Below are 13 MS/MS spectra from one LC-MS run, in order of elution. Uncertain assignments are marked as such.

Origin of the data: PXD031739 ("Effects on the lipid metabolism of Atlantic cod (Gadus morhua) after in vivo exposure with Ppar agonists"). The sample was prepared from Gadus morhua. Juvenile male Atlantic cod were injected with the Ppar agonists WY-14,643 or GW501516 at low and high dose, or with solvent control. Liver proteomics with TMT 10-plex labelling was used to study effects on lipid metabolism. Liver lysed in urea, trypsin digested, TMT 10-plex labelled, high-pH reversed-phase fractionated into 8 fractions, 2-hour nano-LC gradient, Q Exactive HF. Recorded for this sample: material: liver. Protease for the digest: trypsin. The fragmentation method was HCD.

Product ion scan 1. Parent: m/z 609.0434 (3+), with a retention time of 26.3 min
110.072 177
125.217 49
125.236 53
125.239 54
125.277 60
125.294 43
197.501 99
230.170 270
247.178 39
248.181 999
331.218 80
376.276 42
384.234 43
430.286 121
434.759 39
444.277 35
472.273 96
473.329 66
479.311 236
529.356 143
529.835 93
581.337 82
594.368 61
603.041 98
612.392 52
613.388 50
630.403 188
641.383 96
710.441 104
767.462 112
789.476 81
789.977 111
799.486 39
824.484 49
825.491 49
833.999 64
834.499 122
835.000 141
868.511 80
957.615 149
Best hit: [+229.1629]-TVHSILREK[+229.1629]QR
Confidence: low
Identified fragments:
ion	m/z
imm. H	110.072
intact tag	230.170
b1	331.218
b5++	384.234
b2	430.286
y6++	529.835
p-H2O+++	603.041
b5	767.462
y4	789.476

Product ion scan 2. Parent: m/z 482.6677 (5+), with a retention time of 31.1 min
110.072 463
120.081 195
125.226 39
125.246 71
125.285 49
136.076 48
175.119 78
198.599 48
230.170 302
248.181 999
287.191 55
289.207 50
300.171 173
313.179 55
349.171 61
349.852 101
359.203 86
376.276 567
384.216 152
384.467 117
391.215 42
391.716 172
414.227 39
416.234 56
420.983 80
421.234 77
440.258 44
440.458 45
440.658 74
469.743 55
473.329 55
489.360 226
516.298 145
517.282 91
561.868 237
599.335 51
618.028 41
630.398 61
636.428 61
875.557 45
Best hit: no reliable match

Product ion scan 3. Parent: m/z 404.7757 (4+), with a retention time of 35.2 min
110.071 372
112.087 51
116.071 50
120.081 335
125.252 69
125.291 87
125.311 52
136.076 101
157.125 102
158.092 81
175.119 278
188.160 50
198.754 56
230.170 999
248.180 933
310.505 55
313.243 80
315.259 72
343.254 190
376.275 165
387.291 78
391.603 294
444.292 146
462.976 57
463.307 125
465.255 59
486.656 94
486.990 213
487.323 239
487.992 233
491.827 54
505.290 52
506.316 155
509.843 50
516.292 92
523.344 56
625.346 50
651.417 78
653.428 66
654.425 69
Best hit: [+229.1629]-K[+229.1629]K[+229.1629]IDVLGR
Confidence: very low
Identified fragments:
ion	m/z
imm. R-NH3	112.087
y1-NH3	158.092
y1	175.119
intact tag	230.170
b4+++	391.603
y4	444.292

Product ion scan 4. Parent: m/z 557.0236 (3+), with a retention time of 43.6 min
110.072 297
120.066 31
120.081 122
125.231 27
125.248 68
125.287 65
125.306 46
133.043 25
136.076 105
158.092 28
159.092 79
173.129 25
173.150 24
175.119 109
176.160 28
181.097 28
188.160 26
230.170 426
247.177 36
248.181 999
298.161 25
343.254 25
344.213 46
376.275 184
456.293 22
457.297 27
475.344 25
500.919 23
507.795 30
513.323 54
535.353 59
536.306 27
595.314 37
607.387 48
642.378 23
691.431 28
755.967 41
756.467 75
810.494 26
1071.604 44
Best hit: unknown

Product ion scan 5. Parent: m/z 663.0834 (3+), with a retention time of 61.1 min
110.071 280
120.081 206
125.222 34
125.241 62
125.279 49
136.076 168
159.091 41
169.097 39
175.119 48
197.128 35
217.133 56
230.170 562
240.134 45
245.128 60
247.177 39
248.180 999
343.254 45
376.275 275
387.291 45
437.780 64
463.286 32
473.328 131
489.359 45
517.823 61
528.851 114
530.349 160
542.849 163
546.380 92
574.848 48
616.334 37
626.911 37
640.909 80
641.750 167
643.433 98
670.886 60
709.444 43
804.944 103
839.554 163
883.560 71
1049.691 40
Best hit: [+229.1629]-M[+15.9949]GFK[+229.1629]PLPVLGPK[+229.1629]
Confidence: fairly high
Identified fragments:
ion	m/z
imm. F	120.081
intact tag	230.170
y1	376.275
y2	473.328
y3	530.349
b6++	574.848
p-CH4SO+++	641.750
y4	643.433
y6	839.554
y8	1049.691

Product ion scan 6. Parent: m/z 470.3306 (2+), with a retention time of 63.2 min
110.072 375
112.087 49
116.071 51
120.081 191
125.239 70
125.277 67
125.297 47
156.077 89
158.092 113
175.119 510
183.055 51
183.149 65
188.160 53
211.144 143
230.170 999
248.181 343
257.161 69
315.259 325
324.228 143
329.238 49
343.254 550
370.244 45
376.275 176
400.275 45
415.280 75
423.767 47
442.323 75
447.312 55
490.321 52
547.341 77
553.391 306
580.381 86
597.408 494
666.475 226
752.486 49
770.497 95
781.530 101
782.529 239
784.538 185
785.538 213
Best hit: none found

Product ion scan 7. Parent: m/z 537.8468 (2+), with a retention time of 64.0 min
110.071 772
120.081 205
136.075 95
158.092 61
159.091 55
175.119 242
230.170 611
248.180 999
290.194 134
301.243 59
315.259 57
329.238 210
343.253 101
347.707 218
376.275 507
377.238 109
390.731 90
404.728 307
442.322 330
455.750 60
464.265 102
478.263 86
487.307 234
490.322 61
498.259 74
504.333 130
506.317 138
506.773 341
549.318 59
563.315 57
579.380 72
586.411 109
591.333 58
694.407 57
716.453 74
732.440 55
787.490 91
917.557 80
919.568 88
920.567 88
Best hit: [+229.1629]-LYPLALR
Confidence: low
Runners-up: [+229.1629]-LYPIALR (very low)
Identified fragments for the first candidate:
ion	m/z
imm. Y	136.075
y1-NH3	158.092
y1	175.119
intact tag	230.170
a1	315.259
b1	343.253
b2	506.317
b4	716.453
y6	732.440
b5	787.490

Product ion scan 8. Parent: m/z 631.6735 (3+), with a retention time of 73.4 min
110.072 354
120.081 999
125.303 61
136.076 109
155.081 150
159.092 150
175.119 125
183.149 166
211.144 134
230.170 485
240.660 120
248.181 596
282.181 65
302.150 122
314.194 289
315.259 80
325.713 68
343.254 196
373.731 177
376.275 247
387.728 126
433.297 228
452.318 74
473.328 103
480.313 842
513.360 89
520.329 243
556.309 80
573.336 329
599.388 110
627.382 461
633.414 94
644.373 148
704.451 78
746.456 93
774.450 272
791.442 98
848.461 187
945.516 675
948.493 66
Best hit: no peptide assigned

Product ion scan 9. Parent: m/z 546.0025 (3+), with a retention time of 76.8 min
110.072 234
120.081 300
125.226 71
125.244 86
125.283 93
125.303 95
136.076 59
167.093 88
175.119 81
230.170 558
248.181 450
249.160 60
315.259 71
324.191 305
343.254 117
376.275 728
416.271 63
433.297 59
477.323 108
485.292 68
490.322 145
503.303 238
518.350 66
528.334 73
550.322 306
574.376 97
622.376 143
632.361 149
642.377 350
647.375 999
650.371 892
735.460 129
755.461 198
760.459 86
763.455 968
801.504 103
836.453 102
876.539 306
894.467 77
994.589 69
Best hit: [+229.1629]-LYC[+57.0215]IGLIPTK[+229.1629]
Confidence: low
Identified fragments:
ion	m/z
imm. Y	136.076
intact tag	230.170
a1	315.259
b1	343.254
y1	376.275
y2	477.323
y3	574.376
y9++	647.375
b5	836.453

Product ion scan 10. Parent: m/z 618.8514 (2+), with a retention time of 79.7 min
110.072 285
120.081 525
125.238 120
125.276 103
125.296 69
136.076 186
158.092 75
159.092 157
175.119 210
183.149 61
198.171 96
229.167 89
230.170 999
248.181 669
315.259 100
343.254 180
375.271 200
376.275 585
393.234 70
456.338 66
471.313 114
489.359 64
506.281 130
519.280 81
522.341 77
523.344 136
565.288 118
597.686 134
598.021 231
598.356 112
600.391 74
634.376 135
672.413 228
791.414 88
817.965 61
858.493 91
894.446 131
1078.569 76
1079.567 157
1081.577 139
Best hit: [+229.1629]-ILSEWFGR
Confidence: medium
Identified fragments:
ion	m/z
imm. F	120.081
y1-NH3	158.092
imm. W	159.092
y1	175.119
intact tag	230.170
a1	315.259
b1	343.254
b2	456.338
y4	565.288
b4	672.413
b5	858.493
y7	894.446

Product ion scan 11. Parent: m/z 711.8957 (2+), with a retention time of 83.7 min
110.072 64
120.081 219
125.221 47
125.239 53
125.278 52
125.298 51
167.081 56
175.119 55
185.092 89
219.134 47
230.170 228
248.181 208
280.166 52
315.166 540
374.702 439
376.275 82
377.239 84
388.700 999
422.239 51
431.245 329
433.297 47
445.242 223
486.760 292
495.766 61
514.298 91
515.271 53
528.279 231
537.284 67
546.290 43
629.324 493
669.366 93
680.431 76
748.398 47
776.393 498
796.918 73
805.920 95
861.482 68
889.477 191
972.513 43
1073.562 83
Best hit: [+229.1629]-FHDFITTILS
Confidence: high
Identified fragments:
ion	m/z
imm. H	110.072
imm. F	120.081
y2	219.134
intact tag	230.170
b1	377.239
b5++	445.242
b6-H2O++	486.760
b6++	495.766
b2	514.298
b7-H2O++	537.284
b7++	546.290
b3	629.324
a4	748.398
b4	776.393
a5	861.482
b5	889.477
b6-H2O	972.513
b7-H2O	1073.562

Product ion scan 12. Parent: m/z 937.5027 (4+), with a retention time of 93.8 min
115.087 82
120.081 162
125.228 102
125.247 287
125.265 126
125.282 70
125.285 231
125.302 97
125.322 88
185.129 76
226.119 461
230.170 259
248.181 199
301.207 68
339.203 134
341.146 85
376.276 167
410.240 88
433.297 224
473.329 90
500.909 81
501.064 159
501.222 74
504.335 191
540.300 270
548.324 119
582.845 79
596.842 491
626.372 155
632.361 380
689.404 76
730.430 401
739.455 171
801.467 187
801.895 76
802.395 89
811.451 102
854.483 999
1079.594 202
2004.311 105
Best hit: no reliable match

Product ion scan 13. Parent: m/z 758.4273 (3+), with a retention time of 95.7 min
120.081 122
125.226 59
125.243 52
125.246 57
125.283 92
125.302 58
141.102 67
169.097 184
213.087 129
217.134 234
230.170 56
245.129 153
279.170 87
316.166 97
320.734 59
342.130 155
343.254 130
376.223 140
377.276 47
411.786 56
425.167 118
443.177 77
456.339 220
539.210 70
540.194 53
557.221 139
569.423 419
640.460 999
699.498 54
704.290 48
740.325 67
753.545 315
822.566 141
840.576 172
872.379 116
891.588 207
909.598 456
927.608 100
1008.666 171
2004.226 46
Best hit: [+229.1629]-LILALSSVPAFPDETNPFL
Confidence: high
Identified fragments:
ion	m/z
imm. F	120.081
internal PA-CO	141.102
internal PA	169.097
internal PD	213.087
internal FP-CO	217.134
intact tag	230.170
internal FP	245.129
y2	279.170
internal PAF	316.166
internal PDE	342.130
b1	343.254
y3	376.223
internal PDET	443.177
b2	456.339
internal PDETN	557.221
b3	569.423
b4	640.460
b5	753.545
b6-H2O	822.566
b6	840.576
b7-H2O	909.598
b7	927.608
b8-H2O	1008.666